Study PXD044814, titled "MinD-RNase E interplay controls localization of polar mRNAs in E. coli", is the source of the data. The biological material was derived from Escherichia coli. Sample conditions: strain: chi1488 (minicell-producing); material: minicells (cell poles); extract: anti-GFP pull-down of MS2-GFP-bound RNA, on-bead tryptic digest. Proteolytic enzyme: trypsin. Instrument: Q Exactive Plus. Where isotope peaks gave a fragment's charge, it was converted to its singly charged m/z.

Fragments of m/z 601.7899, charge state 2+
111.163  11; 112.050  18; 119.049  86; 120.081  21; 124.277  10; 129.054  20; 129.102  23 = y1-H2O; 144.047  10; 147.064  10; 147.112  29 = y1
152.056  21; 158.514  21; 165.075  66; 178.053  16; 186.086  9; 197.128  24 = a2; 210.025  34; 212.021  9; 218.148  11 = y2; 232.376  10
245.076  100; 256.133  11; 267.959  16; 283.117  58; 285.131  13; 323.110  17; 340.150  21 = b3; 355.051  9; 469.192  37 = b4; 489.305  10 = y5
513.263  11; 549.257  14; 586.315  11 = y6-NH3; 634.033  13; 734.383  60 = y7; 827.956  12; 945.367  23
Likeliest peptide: [Gln->pyro-Glu]-QIDEMNASIAK
Estimated probability: 99%
Modified residues: cyclisation to pyroglutamate on the N-terminus
Formula: C50H83N13O19S
Precursor mass error: +0.3 ppm
Intensity explained: 25%
Cleavages seen: 5 of 10
Organism: Escherichia coli
Stretches of unproven order: Q1-D3, M5-N6, A7-I9